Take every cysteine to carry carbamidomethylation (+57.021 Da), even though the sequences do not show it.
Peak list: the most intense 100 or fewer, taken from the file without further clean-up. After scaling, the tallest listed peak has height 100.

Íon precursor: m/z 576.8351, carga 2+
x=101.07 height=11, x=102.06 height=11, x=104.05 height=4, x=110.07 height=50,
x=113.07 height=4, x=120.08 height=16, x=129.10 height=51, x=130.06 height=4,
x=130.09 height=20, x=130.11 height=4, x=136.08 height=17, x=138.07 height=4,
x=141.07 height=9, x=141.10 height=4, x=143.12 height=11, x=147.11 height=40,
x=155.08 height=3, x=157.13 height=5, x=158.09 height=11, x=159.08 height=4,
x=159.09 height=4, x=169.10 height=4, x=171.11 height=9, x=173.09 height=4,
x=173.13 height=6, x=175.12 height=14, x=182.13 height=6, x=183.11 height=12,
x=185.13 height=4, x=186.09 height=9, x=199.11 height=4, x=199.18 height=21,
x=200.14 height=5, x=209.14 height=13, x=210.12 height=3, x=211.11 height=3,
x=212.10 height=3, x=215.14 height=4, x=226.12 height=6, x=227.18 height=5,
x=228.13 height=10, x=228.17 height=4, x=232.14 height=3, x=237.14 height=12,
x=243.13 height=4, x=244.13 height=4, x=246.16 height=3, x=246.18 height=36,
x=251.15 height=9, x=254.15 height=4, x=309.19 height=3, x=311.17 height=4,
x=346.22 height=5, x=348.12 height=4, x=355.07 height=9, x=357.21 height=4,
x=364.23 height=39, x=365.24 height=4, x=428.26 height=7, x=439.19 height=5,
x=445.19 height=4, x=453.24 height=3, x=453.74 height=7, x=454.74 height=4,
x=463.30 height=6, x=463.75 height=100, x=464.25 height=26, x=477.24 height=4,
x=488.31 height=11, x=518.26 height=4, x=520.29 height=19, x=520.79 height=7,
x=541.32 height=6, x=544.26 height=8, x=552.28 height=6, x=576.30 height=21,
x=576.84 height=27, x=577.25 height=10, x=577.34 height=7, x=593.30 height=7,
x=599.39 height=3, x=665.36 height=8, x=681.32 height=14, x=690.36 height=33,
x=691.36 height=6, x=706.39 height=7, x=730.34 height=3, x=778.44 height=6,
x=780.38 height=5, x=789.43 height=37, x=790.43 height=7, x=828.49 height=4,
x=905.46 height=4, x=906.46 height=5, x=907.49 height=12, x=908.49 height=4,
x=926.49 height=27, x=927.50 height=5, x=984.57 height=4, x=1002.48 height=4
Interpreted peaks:
102.06: imm E
110.07: imm H
129.10: y(1)-H2O
130.09: y(1)-NH3
130.11: y(1)-H2O isotope
147.11: y(1)
199.18: a(2)
209.14: int(HV-CO)
215.14: int(IE-CO)
227.18: b(2)
228.17: y(2)-H2O
237.14: int(HV)
243.13: int(IE)
246.18: y(2)
251.15: int(LH)
346.22: b(3)-H2O
357.21: y(3)-H2O
364.23: b(3)
365.24: b(3) isotope
439.19: int(HVSD)
445.19: int(SDIE)
454.74: y(8)-H2O²⁺
463.30: b(4)
463.75: y(8)²⁺
464.25: y(8)²⁺ isotope
488.31: y(4)
520.29: y(9)²⁺
520.79: y(9)²⁺ isotope
576.84: prec²⁺
577.34: prec²⁺ isotope
665.36: b(6)
690.36: y(6)
778.44: b(7)
789.43: y(7)
790.43: y(7) isotope
907.49: b(8)
908.49: b(8) isotope
926.49: y(8)
927.50: y(8) isotope
Candidate peptides:
1) ILHVSDIEVK [0.99]
Modifications: none
Calculated mass: 1151.6550 Da
Share of listed intensity explained: 64%
Cleavages seen: 8 of 9
Taxon: Marchantia polymorpha
Precursor neutral mass: 1151.656 Da
Stretches of unproven order: S5-D6

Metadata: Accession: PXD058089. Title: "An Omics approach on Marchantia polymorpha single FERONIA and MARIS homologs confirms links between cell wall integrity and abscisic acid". Sample source (organism): Marchantia polymorpha. Sample conditions: run type: fraction series; material: thallus with rhizoids; pooled conditions: Tak-1, Tak-2, Mpfer-1, Mpmri-1; extract: strong cation exchange fractionation; fraction: SCX fraction 8. The protein sample was treated with trypsin for digestion. Fragmentation by HCD; spectra measured on Q Exactive Plus.